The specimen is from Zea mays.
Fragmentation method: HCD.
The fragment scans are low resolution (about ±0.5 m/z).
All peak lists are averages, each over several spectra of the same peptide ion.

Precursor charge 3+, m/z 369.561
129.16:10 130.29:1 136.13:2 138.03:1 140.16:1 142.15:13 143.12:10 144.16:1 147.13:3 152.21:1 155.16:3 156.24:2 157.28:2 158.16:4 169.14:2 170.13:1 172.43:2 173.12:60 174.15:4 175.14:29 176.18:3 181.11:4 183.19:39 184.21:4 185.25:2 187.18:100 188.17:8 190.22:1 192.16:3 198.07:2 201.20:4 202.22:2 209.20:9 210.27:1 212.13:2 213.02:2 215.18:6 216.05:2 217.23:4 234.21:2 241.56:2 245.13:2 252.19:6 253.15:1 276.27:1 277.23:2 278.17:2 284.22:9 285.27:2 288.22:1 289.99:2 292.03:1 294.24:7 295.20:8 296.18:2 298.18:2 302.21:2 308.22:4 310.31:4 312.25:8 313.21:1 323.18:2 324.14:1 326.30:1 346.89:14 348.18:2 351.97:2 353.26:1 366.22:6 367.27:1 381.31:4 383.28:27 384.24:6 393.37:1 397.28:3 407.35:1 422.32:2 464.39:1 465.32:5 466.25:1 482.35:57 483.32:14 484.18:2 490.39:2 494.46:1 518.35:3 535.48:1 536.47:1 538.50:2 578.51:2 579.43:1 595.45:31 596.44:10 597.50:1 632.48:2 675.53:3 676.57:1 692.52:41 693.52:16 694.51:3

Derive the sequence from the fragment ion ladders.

Precursor neutral mass is 1105.661 Da (m/z 369.561, charge state 3+).

Stepping through the y ions from the C-terminus, beginning from water plus a proton (19.018):
y1 175.14: +156.12 = R
y2 312.25: +137.11 = H
y3 383.28: +71.03 = A
y4 482.35: +99.07 = V
y5 595.45: +113.10 = L/I
y6 692.52: +97.07 = P
MH+ - last y ion: 414.15 = a stretch that the mass alone does not identify

b series, read from the N-terminus, beginning at a proton (1.007):
b2 215.18: +214.17 = possibly D + V, or L/I + T
b3 302.21: +87.03 = S

Given the precursor mass, the b ion at 302.21 and the y ion at 692.52 break bonds that are 112.95 apart: L/I

From these steps alone: [214.17]SLPLVAHR. Any L could be I.

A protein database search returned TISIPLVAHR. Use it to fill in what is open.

214.17: TI, 214.132 by calculation
Its calculated mass is 1105.661 Da, and the precursor gives 1105.661.

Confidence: secure
Ion assignments: [(158.16, "y1-NH3"), (175.14, "y1"), (187.18, "a2"), (215.18, "b2"), (284.22, "b3-H2O"), (294.24, "y2-H2O"), (295.20, "y2-NH3"), (302.21, "b3"), (312.25, "y2"), (346.89, "y6++"), (366.22, "y3-NH3"), (367.27, "y3-NH3 13C"), (383.28, "y3"), (384.24, "y3 13C"), (397.28, "b4-H2O"), (465.32, "y4-NH3"), (466.25, "y4-NH3 13C"), (482.35, "y4"), (483.32, "y4 13C"), (595.45, "y5"), (596.44, "y5 13C"), (692.52, "y6"), (693.52, "y6 13C")]